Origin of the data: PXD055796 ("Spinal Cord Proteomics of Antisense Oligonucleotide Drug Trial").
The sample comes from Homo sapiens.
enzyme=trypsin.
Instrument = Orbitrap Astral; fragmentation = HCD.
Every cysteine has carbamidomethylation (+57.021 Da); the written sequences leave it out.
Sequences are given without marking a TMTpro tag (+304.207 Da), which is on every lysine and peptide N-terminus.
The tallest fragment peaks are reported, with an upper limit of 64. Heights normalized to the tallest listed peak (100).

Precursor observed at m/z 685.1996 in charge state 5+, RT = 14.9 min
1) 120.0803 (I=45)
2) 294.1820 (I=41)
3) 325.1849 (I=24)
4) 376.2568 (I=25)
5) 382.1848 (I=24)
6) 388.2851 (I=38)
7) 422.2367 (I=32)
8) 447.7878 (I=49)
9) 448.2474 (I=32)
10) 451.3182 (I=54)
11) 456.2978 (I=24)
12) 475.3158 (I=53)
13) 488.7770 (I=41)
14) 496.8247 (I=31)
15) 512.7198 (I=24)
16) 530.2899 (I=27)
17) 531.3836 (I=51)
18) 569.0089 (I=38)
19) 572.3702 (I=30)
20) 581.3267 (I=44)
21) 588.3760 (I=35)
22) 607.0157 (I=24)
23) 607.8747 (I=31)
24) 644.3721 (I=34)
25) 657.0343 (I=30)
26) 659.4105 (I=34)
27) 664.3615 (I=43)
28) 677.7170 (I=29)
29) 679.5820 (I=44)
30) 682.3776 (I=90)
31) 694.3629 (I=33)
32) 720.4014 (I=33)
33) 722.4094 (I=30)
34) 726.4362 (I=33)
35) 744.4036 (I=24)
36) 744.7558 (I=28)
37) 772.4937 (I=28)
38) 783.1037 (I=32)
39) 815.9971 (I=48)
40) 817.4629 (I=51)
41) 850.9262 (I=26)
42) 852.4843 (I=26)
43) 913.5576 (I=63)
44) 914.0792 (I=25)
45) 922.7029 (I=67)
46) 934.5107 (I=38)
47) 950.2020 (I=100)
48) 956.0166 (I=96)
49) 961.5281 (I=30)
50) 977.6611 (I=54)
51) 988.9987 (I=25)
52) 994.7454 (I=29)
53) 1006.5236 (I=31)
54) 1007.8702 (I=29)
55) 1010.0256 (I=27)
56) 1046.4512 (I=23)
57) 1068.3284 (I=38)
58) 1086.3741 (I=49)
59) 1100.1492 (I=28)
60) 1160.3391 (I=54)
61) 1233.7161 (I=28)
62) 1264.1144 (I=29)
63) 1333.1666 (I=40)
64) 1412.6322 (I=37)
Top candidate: EFTPPVQAAYQKVVAGVANALAHK
Match probability: 0.90
PTMs: only the fixed ones | Formula: C139[13C]21H256N34[15N]6O41 | Precursor error: -2.5 ppm | Order taken from the database: E1-F2, P4-A9, Y10-A20
Fragment annotation: 682.38 [b3] | 451.32 [y1] | 120.08 [Imm-F] | 581.33 [b2] | 664.36 [b3-H2O] | 588.38 [y2] | 659.41 [y3] | 726.44 [y15+++] | 772.49 [y4]